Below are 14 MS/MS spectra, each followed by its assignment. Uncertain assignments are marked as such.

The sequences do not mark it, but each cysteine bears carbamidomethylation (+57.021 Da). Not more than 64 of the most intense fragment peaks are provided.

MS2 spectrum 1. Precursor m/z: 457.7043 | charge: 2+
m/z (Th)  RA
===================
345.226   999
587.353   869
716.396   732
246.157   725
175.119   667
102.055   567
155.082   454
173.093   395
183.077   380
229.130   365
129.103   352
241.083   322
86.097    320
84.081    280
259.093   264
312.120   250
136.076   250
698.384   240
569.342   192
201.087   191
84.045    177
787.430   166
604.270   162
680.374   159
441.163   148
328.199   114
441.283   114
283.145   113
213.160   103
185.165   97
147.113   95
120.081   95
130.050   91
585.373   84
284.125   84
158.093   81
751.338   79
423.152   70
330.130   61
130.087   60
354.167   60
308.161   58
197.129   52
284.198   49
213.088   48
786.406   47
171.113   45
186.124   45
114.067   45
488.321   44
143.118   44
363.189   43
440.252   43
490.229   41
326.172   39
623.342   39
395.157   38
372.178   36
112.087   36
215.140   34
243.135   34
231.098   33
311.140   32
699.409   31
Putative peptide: not identified

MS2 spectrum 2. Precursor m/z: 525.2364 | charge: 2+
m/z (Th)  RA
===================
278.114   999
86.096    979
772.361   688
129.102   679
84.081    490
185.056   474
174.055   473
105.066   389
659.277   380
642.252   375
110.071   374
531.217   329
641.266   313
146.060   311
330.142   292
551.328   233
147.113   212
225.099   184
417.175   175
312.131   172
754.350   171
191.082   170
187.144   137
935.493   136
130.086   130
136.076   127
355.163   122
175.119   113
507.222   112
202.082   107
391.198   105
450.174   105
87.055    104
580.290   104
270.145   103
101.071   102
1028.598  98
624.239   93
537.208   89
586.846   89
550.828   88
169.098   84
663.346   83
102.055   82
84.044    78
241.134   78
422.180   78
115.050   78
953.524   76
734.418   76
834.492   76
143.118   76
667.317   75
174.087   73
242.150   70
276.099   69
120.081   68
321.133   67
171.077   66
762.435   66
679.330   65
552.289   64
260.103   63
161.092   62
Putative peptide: none found

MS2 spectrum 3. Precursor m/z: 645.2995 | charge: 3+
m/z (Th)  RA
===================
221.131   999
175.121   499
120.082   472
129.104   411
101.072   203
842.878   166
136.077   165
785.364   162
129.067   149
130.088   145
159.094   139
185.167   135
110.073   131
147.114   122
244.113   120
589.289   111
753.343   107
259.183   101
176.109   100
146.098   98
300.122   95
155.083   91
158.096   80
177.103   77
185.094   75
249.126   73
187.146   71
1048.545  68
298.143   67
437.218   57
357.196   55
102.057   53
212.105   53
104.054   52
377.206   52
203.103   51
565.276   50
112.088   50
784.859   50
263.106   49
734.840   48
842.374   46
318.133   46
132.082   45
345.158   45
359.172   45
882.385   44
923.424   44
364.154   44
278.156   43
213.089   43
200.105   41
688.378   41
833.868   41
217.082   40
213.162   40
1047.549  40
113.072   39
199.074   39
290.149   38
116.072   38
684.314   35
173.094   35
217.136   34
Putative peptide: unknown

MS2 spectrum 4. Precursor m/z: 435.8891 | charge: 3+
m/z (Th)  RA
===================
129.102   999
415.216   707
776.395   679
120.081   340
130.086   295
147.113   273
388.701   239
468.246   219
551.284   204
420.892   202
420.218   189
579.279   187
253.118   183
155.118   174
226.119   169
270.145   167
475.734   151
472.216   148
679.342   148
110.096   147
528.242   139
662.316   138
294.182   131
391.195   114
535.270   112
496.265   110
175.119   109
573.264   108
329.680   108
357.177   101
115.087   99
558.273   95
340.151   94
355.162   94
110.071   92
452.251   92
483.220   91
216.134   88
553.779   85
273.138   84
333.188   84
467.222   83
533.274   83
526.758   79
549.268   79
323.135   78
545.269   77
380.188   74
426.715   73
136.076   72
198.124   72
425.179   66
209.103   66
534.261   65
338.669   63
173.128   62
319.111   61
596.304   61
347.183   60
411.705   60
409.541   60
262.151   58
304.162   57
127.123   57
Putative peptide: no peptide assigned

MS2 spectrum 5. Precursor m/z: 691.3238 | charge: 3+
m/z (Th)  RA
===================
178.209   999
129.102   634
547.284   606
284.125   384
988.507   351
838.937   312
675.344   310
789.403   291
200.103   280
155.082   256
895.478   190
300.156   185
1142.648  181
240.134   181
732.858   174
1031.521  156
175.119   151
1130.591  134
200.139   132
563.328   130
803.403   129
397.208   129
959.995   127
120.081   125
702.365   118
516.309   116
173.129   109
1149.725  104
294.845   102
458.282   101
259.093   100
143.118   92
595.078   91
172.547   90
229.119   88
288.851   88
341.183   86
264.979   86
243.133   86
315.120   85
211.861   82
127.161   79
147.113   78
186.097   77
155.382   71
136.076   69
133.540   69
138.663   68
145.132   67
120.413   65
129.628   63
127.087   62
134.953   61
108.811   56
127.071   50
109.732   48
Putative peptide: none found

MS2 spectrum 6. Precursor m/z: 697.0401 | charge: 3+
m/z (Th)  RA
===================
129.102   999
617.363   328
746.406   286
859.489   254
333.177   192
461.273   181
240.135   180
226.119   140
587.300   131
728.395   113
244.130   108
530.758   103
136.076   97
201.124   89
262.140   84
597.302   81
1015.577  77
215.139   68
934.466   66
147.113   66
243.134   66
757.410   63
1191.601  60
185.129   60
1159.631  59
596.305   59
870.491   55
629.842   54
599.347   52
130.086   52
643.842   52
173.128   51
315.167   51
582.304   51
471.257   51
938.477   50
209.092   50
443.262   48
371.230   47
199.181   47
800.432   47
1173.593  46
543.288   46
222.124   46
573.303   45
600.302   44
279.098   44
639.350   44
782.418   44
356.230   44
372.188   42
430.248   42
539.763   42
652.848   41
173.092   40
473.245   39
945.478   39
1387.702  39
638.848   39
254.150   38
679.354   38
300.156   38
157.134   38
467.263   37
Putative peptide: unidentified

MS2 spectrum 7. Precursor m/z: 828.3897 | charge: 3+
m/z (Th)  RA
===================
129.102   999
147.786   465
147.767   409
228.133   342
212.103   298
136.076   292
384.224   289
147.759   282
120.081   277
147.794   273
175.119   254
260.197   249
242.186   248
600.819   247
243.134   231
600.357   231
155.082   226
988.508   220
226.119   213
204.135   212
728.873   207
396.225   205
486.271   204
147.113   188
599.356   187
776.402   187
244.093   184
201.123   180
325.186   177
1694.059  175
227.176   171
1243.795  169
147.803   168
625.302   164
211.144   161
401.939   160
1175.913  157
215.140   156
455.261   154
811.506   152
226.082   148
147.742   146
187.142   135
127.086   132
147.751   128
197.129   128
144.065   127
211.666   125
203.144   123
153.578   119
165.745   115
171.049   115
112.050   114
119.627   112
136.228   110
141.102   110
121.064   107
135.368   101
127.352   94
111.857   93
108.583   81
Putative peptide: none found

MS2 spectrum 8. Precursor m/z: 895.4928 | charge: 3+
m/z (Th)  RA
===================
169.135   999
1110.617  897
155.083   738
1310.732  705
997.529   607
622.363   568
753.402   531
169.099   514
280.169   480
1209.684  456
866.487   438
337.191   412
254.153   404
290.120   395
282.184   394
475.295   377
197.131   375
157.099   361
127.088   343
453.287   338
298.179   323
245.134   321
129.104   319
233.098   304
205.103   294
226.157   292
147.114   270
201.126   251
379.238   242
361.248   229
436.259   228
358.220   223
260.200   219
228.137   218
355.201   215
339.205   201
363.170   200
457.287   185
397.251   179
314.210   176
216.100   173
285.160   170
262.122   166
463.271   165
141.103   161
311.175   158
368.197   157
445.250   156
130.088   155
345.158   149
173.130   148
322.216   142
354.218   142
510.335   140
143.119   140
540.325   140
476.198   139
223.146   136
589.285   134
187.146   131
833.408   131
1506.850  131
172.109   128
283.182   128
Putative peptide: KFIT[Phospho]PVKGGIGPVTVLMLMFNTIK
P(correct): 99%
Modified residues: phosphorylation on T4 | Chemical formula: C123H207N28O32PS2 | Calculated mass: 2683.4610 Da | Mass error: -1.7 ppm
Annotated peaks: {"y1-H2O": 129.104, "y1-NH3": 130.088, "y1": 147.114, "int. GGI": 228.137, "int. GPV": 254.153, "y2": 260.200, "int. PVT-H2O": 280.169, "int. GGIG": 285.160, "int. PVT": 298.179, "int. TVL": 314.210, "int. FNT-H2O": 345.158, "int. GPVT": 355.201, "int. LML": 358.220, "y3": 361.248, "int. FNT": 363.170, "y6-H2O²⁺": 368.197, "int. PVTV": 397.251, "int. TVLM": 445.250, "y4-H2O": 457.287, "y4": 475.295, "int. PVTVL": 510.335, "y5": 622.363, "y6": 753.402, "y7": 866.487, "y8": 997.529, "y9": 1110.617, "y10": 1209.684, "y11": 1310.732, "y13": 1506.850}

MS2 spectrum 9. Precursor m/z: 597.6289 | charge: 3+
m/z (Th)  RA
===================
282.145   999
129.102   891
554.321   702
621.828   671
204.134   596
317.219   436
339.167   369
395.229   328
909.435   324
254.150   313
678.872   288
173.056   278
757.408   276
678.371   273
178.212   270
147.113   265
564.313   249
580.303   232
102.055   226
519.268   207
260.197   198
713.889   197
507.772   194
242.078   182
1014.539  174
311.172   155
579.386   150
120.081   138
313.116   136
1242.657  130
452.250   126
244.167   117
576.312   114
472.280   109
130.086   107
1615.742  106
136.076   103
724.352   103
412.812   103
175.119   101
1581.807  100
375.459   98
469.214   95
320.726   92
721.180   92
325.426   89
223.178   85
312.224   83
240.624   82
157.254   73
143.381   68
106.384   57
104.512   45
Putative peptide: no peptide assigned

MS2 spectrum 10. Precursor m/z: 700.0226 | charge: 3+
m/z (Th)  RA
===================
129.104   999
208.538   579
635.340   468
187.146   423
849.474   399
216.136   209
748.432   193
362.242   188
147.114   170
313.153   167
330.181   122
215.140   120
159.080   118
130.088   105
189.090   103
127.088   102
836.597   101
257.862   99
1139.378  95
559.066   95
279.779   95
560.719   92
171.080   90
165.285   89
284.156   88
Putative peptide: no reliable match

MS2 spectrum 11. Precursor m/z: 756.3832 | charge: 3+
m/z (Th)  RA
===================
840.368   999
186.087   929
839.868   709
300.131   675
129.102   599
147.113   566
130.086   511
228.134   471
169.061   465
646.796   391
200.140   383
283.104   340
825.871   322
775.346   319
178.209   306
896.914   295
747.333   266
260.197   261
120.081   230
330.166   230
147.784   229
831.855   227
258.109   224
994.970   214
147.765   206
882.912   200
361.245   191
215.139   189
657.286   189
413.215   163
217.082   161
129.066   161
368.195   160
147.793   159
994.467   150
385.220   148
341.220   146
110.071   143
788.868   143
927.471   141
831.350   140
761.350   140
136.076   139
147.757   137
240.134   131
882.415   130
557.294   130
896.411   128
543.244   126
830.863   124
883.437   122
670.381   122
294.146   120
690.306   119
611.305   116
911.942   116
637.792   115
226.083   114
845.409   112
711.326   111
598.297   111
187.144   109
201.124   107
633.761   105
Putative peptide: unidentified

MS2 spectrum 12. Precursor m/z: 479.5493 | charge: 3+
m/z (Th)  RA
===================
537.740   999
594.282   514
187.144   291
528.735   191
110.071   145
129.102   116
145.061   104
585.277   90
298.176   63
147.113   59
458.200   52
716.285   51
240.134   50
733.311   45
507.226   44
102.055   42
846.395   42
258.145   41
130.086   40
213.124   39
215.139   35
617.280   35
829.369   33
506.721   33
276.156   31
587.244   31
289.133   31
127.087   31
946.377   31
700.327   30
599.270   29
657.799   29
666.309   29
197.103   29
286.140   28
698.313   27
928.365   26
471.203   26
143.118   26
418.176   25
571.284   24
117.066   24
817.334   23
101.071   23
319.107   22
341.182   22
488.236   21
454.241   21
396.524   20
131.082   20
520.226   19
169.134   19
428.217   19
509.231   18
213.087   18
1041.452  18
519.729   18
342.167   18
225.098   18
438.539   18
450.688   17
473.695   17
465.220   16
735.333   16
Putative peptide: no peptide assigned

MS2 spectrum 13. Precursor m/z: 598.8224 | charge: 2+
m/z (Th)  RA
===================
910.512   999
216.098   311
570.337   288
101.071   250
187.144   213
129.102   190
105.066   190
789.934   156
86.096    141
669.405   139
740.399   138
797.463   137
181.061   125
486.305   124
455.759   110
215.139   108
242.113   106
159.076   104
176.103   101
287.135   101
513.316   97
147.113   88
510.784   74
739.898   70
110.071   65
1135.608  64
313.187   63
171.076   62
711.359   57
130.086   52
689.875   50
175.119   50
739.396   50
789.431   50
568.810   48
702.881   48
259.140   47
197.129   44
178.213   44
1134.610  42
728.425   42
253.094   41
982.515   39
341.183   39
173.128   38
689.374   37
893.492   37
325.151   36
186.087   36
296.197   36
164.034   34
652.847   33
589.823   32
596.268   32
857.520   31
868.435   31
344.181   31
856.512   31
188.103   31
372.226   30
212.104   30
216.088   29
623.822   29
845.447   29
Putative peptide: unknown

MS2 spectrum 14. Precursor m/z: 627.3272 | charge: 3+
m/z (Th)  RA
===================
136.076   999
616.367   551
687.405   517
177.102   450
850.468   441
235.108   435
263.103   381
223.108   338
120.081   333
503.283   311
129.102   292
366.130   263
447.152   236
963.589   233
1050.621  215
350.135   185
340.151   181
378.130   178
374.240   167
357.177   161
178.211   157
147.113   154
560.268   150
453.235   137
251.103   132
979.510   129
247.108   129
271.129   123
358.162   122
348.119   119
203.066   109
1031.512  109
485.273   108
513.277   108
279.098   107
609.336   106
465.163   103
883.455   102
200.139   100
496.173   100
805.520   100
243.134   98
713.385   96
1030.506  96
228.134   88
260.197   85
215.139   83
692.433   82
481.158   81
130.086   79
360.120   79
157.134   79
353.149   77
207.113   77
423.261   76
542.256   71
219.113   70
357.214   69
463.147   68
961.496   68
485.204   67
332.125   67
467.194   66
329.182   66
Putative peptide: no peptide assigned

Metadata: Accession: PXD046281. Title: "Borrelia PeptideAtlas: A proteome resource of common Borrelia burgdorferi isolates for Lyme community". The origin of the sample is Borreliella burgdorferi. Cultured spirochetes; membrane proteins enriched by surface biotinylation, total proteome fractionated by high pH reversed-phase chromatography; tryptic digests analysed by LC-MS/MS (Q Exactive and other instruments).